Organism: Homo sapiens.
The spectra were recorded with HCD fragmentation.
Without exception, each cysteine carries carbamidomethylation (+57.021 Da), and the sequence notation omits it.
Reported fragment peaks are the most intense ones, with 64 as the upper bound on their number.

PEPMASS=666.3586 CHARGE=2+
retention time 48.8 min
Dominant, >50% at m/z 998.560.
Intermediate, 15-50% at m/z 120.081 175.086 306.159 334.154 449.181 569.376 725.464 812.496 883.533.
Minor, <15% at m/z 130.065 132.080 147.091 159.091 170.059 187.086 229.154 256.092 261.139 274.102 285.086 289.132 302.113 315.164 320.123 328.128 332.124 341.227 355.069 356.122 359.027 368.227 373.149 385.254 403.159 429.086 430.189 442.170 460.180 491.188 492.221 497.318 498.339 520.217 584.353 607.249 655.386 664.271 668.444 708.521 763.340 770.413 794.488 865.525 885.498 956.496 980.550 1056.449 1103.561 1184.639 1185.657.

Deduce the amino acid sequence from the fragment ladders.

From precursor m/z 666.3586 and charge 2+, the neutral mass comes to 1330.703 Da.

Take water plus a proton (19.018) as the start and read the y series from the C-terminus:
y2 229.154: +210.136 = a gap that could be L/I + P
y3 385.254: +156.100 = R
y4 498.339: +113.085 = L/I
y5 569.376: +71.037 = A
y6 668.444: +99.068 = V
y7 725.464: +57.020 = G
y8 812.496: +87.032 = S
y9 883.533: +71.037 = A
y10 998.560: +115.027 = D
y11 1184.639: +186.079 = W
Going from the last y ion to the whole peptide (MH+): 147.07 = F

Stepping through the b ions from the N-terminus, beginning from a proton (1.007):
b2 334.154: +333.147 = a gap that could be F + W
b3 449.181: +115.027 = D
b4 520.217: +71.036 = A
b5 607.249: +87.032 = S
b6 664.271: +57.022 = G
b7 763.340: +99.069 = V
b ion 1103.561: +340.221 = a gap that this step does not resolve
The gap from the last b ion to the whole peptide (MH+, less water) is 210.14, which corresponds to a gap that could be L/I + P

The steps fix FWDASGVALR(210.136 Da), where a mass stands for residues that they leave open. Any L could be I.

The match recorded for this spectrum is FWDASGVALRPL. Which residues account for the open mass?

210.136: PL, 210.137 by calculation
Total: 1330.703 Da calculated, 1330.703 Da from the precursor.

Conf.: firm, 99%
Ions assigned: 120.08 immonium F | 159.09 immonium W | 229.15 y2 | 256.09 DAS-H2O internal | 274.10 DAS internal | 302.11 WD internal | 306.16 a2 | 315.16 ASGV internal | 334.15 b2 | 341.23 ALR internal | 368.23 y3-NH3 | 373.15 WDA internal | 385.25 y3 | 449.18 b3 | 460.18 WDAS internal | 492.22 a4 | 498.34 y4 | 520.22 b4 | 569.38 y5 | 607.25 b5 | 664.27 b6 | 668.44 y6 | 725.46 y7 | 763.34 b7 | 794.49 y8-H2O | 812.50 y8 | 865.53 y9-H2O | 883.53 y9 | 980.55 y10-H2O | 998.56 y10 | 1103.56 b10 | 1184.64 y11